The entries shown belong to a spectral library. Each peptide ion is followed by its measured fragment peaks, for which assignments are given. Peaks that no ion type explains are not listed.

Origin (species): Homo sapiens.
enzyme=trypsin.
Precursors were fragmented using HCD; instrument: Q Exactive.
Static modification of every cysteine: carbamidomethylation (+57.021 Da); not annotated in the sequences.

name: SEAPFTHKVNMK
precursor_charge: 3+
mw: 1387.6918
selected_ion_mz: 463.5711
masses: [102.06, 104.05, 110.07, 120.08, 129.10, 130.09, 141.10, 147.11, 169.10, 189.09, 199.07, 217.08, 217.13, 239.11, 245.13, 266.16, 278.15, 288.12, 316.17, 346.18, 367.87, 375.17, 378.71, 392.20, 420.23, 429.24, 466.28, 483.23, 491.26, 493.76, 502.77, 514.27, 542.29, 551.30, 577.81, 586.81, 611.33, 619.36, 642.33, 756.42, 839.45, 840.44, 857.46, 986.52, 1004.53, 1101.59]
heights: [6, 3, 9, 10, 23, 12, 17, 17, 15, 100, 3, 83, 24, 5, 14, 7, 10, 5, 3, 5, 8, 4, 10, 12, 3, 14, 3, 4, 16, 5, 20, 3, 17, 66, 9, 38, 5, 21, 5, 24, 4, 4, 34, 3, 23, 3]
label: ["Imm-E", "Imm-M", "Imm-H", "Imm-F", "y1-H2O", "y1-NH3", "int. AP-CO", "y1", "int. AP", "a2", "b2-H2O", "b2", "int. PF-CO", "int. TH", "int. PF", "int. HK", "y2", "b3", "int. APF", "int. PFT", "y9 3+", "y3-NH3", "y6 2+", "y3", "y7-H2O 2+", "y7 2+", "int. THKV", "int. PFTH", "y4", "y8-H2O 2+", "y8 2+", "int. FTHK", "y9-H2O 2+", "y9 2+", "y10-H2O 2+", "y10 2+", "int. PFTHK", "y5", "y11-H2O 2+", "y6", "y7-H2O", "y7-NH3", "y7", "y8-H2O", "y8", "y9"]
Confidence: confident